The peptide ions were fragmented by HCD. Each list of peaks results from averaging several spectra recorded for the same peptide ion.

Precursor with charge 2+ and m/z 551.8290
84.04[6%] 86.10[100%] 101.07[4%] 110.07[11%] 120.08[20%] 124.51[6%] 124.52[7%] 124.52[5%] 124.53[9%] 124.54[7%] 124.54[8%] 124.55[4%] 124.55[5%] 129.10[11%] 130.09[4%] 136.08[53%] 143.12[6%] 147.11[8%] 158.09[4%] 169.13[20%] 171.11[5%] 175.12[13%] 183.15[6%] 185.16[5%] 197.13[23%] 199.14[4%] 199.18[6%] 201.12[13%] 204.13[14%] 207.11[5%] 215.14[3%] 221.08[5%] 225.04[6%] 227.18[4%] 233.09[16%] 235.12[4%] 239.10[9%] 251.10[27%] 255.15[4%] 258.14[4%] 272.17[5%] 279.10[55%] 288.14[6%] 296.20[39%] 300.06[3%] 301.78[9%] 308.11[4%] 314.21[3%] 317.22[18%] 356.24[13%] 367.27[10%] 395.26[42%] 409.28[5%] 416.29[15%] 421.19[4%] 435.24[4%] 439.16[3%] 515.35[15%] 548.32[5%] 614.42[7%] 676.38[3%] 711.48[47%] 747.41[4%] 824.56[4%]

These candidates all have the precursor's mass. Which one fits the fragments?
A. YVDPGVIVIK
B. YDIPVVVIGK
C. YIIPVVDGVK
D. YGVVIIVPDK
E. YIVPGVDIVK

Result: B, YDIPVVVIGK. How many b and y ions does each candidate match? 1 for A, 10 for B, 1 for C, 2 for D and 1 for E.

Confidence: near certain, 99%
Annotated peaks: imm L/I (86.10); y1-H2O (129.10); y1-NH3 (130.09); imm Y (136.08); int. IG-CO (143.12); y1 (147.11); int. PV-CO (169.13); int. IG (171.11); int. PV (197.13); int. VV (199.14); y2 (204.13); a2 (251.10); b2 (279.10); int. PVV (296.20); y3 (317.22); y7++ (356.24); int. PVVV (395.26); int. IPVV (409.28); y4 (416.29); y5 (515.35); y6 (614.42); y7 (711.48); y8 (824.56)